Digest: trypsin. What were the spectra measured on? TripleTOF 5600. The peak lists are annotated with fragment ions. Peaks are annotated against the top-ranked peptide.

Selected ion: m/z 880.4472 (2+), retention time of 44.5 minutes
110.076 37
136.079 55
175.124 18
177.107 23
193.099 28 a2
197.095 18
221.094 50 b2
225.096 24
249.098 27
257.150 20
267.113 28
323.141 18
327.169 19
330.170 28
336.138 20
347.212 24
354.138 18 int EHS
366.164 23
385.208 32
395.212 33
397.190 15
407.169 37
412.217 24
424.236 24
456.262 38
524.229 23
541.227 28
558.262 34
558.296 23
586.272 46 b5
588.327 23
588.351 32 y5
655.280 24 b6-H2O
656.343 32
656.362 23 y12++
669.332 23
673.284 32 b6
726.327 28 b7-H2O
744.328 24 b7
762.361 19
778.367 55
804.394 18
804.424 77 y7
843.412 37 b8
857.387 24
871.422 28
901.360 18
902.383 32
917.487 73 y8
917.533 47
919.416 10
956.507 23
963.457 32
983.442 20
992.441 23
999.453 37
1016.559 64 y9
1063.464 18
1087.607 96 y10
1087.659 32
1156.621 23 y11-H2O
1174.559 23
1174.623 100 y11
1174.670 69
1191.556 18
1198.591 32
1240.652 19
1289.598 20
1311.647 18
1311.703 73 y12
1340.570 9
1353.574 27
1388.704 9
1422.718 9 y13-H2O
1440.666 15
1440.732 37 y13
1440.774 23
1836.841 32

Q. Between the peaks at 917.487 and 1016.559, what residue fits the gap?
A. The spacing of 99.072 matches valine (V), whose residue mass is 99.068.

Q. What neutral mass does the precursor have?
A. A neutral mass of 1758.880 Da follows from (m/z − 1.00728) × 2.

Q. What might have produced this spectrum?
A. GYVEHSAVLSELQATR (prob. 0.99)

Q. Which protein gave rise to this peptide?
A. Coiled-coil domain-containing protein 40 (Ccdc40, Q8BI79), residues 650 to 665.